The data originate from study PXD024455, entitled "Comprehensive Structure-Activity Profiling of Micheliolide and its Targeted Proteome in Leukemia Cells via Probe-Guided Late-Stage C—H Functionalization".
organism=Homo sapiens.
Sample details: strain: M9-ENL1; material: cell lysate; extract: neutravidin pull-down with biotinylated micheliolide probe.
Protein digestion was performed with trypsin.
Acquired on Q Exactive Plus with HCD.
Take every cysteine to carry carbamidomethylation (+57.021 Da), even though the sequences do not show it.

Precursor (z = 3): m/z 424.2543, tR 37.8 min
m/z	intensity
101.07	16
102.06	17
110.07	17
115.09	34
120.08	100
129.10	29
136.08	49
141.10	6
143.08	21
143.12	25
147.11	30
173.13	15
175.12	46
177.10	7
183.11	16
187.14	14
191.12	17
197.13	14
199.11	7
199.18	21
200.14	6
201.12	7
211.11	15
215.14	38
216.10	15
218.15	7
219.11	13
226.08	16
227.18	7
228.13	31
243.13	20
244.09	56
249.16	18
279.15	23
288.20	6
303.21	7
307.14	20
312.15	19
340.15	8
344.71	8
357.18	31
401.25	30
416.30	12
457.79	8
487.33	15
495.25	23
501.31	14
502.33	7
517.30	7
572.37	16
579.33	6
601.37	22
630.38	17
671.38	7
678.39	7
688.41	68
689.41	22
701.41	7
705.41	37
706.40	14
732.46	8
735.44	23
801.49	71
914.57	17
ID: INEILSNALKR
Confidence: 99%
Chemical formula: C55H99N17O17
Calculated monoisotopic mass: 1269.7405 Da
Error: +0.5 ppm
Matched intensity: 32%
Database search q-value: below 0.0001
Protein's organism: Homo sapiens
Precursor neutral mass: 1269.741 Da
Residues the ladder does not order: none
Labelled peaks:
102.06: imm E
175.12: y1
200.14: a2
211.11: b2-NH3
228.13: b2
303.21: y2
340.15: b3-NH3
344.71: y6++
357.18: b3
401.25: y7++
416.30: y3
457.79: y8++
487.33: y4
579.33: y10++
601.37: y5
671.38: y6-NH3
688.41: y6
801.49: y7
914.57: y8